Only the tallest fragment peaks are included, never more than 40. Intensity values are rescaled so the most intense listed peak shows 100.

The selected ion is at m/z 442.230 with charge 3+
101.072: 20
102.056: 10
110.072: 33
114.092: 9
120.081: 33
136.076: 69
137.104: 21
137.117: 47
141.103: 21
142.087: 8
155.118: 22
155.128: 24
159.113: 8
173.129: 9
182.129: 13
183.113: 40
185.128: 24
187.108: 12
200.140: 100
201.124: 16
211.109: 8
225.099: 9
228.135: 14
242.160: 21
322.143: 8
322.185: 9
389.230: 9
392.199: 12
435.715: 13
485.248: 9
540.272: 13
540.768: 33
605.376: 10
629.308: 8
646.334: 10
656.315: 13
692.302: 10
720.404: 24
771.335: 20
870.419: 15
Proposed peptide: NIQVSHQEFSK(+8.01)
Conf.: 99%
Modifications: a heavy SILAC label on K11 | Calculated monoisotopic mass: 1323.6663 Da | Bonds covered: 8 of 10 | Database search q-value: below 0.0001 | Source protein: Programmed cell death 6-interacting protein (PDCD6IP, Q8WUM4) | Protein positions: 628-638
Assignments: [(155.128, "y1"), (242.160, "y2"), (389.230, "y3"), (646.334, "y5"), (392.199, "y6 2+"), (870.419, "y7"), (435.715, "y7 2+"), (485.248, "y8 2+"), (228.135, "b2"), (137.117, "y1-H2O"), (629.308, "y5-NH3"), (540.272, "y9-H2O 2+"), (540.768, "y9-NH3 2+"), (211.109, "b2-NH3"), (200.140, "a2"), (159.113, "internal VS-CO"), (187.108, "internal VS"), (225.099, "internal SH"), (101.072, "Q immonium"), (102.056, "E immonium"), (110.072, "H immonium"), (120.081, "F immonium")]

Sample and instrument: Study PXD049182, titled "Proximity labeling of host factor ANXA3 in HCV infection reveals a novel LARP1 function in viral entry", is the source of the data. Cleaved with trypsin. Acquisition details: instrument Q Exactive, fragmentation HCD.